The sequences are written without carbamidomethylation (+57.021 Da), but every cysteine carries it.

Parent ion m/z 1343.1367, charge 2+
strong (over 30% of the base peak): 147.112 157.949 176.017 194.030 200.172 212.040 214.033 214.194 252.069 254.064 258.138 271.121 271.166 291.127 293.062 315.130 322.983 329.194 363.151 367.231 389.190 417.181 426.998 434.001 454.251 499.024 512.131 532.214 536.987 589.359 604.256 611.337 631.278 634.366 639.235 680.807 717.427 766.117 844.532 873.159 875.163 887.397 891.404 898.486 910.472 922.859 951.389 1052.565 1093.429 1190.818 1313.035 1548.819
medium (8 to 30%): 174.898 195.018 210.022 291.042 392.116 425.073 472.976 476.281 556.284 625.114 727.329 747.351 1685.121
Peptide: (+42.01)-NM(+15.99)IDVICIDSSQGNSIYQIDTIK, probability 0.40
Observed mass: 2684.259 Da
Peak labels:
ion	m/z
y1	147.112
a3	389.190
b3	417.181
y4	476.281
b4	532.214
y5	589.359
b5	631.278
y6	717.427
b6-NH3	727.329

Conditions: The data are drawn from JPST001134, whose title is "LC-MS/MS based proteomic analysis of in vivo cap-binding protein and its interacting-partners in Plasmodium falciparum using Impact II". Taxon: Plasmodium falciparum 3D7. Protease for the digest: trypsin. For these measurements the instrument was impact II.